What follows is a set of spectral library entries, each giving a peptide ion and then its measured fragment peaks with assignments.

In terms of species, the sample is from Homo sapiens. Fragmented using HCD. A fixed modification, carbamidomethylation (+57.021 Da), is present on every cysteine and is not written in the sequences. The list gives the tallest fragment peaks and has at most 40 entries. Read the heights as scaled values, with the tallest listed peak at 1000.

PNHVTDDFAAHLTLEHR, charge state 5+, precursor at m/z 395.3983
110.071;1000 "immonium H",
120.081;802 "immonium F",
156.593;154 "y2++",
171.076;119,
175.085;121 "b3++",
175.119;369 "y1",
180.102;295,
199.180;139,
209.103;184 "AH internal",
217.082;131 "TD internal",
235.107;156,
251.150;124 "HL internal",
252.109;124 "NH internal",
261.125;152,
280.140;135 "AAH internal",
302.503;137 "y7+++",
312.178;669 "y2",
349.161;744 "b3",
363.728;211,
390.169;340 "b7++",
391.795;158 "precursor-H2O^5",
391.997;188 "precursor-NH3^5",
392.194;181 "precursor-NH3^5 isotope",
417.243;148,
441.219;247 "y3",
449.704;125,
453.250;401 "y7++",
488.768;227 "y8++",
524.288;414 "y9++",
530.329;604,
554.304;209 "y4",
563.362;236,
597.821;311 "y10++",
603.269;122 "b11++",
655.346;749 "y5",
655.835;199,
677.362;128,
713.354;181,
768.436;393 "y6",
779.332;180 "b7"
Est. probability: 99%